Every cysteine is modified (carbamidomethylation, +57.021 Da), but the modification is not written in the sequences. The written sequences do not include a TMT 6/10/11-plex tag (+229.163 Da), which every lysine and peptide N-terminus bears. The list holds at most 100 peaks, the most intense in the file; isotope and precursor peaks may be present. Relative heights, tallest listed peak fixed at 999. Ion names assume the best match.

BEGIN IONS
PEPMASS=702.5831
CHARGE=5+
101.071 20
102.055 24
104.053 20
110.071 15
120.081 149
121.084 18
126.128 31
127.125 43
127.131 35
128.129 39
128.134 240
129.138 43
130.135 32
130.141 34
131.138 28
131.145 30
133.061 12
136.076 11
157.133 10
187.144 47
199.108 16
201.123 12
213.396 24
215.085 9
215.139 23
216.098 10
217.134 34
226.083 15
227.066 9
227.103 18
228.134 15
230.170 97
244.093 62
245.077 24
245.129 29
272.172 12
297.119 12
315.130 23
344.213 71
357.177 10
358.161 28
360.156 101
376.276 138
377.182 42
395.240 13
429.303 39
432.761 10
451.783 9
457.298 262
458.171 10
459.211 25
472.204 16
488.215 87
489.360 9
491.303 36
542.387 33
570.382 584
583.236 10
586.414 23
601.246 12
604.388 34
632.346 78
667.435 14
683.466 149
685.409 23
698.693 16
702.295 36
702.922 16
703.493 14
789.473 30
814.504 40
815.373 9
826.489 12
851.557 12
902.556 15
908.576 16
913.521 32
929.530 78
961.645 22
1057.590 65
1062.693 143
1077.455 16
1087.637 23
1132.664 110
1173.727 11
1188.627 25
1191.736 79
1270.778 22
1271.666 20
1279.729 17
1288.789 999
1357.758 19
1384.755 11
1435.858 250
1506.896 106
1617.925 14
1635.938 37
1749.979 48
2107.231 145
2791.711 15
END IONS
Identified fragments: 101.071: immonium Q, 102.055: immonium E, 104.053: immonium M, 120.081: immonium F, 121.084: immonium F 13C, 126.128: tag reporter, 127.125: tag reporter, 127.131: tag reporter, 128.129: tag reporter, 128.134: tag reporter, 129.138: tag reporter, 130.135: tag reporter, 130.141: tag reporter, 131.138: tag reporter, 131.145: tag reporter, 187.144: internal TI-28, 199.108: internal PE-28, 215.139: internal TI, 216.098: internal DQ-28, 217.134: internal PF-28, 227.066: internal ED-18, 227.103: internal PE, 228.134: internal LN, 230.170: cleaved tag, 244.093: internal DQ, 245.077: internal ED, 245.129: internal PF, 297.119: internal NEA-18, 315.130: internal NEA, 344.213: b1, 357.177: internal LNE, 358.161: internal IED, 360.156: internal PFD, 376.276: y1, 429.303: a2, 457.298: b2, 459.211: internal TIED, 472.204: internal EDLN, 488.215: internal PFDQ, 491.303: y2, 542.387: a3, 570.382: b3, 604.388: y3, 667.435: b4, 685.409: internal PETK, 814.504: b5, 913.521: internal PETKLD, 929.530: b6, 961.645: y4, 1057.590: b7, 1062.693: y5, 1173.727: y6-18, 1188.627: b8, 1191.736: y6, 1270.778: y7-18, 1271.666: b9-18, 1288.789: y7, 1384.755: b10-18, 1435.858: y8, 1506.896: y9, 1617.925: y10-18, 1635.938: y10, 1749.979: y11
Call: NLIPFDQMTIEDLNEAFPETKLDK
Certainty: near certain, 99%
Also possible: none close
Formula: C150[13C]12H257N32[15N]3O48S | Monoisotopic mass: 3507.8780 Da | Precursor mass error: +0.3 ppm | Backbone bonds with an ion: 19 of 23 | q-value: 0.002 | Protein match: ATP synthase peripheral stalk subunit d, mitochondrial (ATP5PD, O75947) | Protein positions: 124-147 | Species: Homo sapiens | Observed mass: 3507.879 Da | Residues the ladder does not order: T9-L13

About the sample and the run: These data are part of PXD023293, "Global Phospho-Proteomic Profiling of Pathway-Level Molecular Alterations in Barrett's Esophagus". The sample originates from Homo sapiens. The sample: material: esophageal biopsy; multiplexed: Barrett's esophagus, paired adjacent normal and non-Barrett's control biopsies. Cleaved with trypsin. MS/MS acquired on Q Exactive HF-X. Processing: isotope clusters collapsed and converted to charge 1; other peaks left as measured.